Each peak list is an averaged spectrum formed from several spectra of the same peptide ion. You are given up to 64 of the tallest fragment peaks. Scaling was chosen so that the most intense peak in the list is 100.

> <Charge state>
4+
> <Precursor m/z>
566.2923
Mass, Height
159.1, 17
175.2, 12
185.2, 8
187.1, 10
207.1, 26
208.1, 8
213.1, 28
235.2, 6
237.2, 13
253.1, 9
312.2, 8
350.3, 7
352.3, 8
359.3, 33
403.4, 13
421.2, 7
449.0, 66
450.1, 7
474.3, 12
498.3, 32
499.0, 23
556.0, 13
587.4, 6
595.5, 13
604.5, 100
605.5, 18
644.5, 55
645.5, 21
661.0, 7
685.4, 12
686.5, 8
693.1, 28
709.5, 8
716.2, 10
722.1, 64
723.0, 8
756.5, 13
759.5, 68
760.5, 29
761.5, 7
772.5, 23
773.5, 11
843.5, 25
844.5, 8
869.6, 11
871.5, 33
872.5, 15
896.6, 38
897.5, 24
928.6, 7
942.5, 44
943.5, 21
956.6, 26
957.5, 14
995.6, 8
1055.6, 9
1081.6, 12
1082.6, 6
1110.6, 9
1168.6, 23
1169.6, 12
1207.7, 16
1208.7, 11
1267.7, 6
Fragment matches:
175.2 → y_1+ +R
359.3 → y_3+ +AL
474.3 → y_4+ +D
587.4 → y_5+ +I
644.5 → y_6+ +G
759.5 → y_7+ +D
896.6 → y_8+ +H
449.0 → y_8++
995.6 → y_9+ +V
498.3 → y_9++
1110.6 → y_10+ +D
556.0 → y_10++
1207.7 → y_11+ +P
604.5 → y_11++
403.4 → y_11+++
661.0 → y_12++ +L
693.1 → y_19+++
722.1 → y_20+++ +S
187.1 → b_2+ +VS
685.4 → b_6+
756.5 → b_7+ +A
871.5 → b_8+ +D
942.5 → b_9+ +A
1055.6 → b_10+ +L
1267.7 → b_12+ +PD
595.5 → y_11-H2O++
159.1 → a_2+
843.5 → a_8+
645.5 → y_6+ 13C
760.5 → y_7+ 13C
872.5 → b_8+ 13C
897.5 → y_8+ 13C
943.5 → b_9+ 13C
1208.7 → y_11+ 13C
Likeliest peptide: VSNLRDADALPDVHDGIDALR
Estimated probability: 99%
PTMs: none | Molecular formula: C95H156N30O34 | Intensity explained: 70% | Bonds covered: 16 of 20 | Order not fixed by the main ion series: N3-D6, A19-L20

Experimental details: Sample species: Zea mays. The fragmentation method was HCD. The fragment scans are low resolution (about ±0.5 m/z).